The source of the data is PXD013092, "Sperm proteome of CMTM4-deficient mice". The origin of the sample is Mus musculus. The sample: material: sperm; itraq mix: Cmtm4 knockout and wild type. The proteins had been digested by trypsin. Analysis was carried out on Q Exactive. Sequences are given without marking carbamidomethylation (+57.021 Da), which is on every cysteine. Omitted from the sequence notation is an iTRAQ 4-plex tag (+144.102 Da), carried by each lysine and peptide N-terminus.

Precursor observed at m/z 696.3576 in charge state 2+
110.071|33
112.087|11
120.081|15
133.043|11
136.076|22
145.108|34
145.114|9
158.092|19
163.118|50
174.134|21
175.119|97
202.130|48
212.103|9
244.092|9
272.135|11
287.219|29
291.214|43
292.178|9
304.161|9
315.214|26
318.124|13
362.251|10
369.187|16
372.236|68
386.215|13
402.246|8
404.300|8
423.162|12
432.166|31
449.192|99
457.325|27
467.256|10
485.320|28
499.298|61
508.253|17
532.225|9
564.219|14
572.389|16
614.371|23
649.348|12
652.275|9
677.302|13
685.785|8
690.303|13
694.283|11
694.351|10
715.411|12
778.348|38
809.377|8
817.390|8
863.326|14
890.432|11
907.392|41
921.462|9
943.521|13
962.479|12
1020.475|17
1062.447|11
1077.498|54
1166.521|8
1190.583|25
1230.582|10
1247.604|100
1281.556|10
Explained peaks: 175.119 -> y1+ | 449.192 -> y3+ | 564.219 -> y4+ | 677.302 -> y5+ | 778.348 -> y6+ | 907.392 -> y7+ | 1020.475 -> y8+ | 1077.498 -> y9+ | 1190.583 -> y10+ | 202.130 -> b1+ | 315.214 -> b2+ | 372.236 -> b3+ | 485.320 -> b4+ | 715.411 -> b6+ | 943.521 -> b8+ | 158.092 -> y1-NH3+ | 318.124 -> y2-NH3+ | 432.166 -> y3-NH3+ | 174.134 -> a1+ | 287.219 -> a2+ | 457.325 -> a4+ | 112.087 -> imm. R-NH3 | 133.043 -> imm. C(cam) | 145.108 -> whole tag
Best hit: GLGLETLDNCR
P(correct): 0.99
Alternative assignments: none
Elemental formula: C54[13C]3H98N17[15N]O20S
Calculated mass: 1390.6996 Da
Error: +0.7 ppm
Backbone bonds with an ion: 9 of 10
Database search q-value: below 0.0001
Observed mass: 1390.701 Da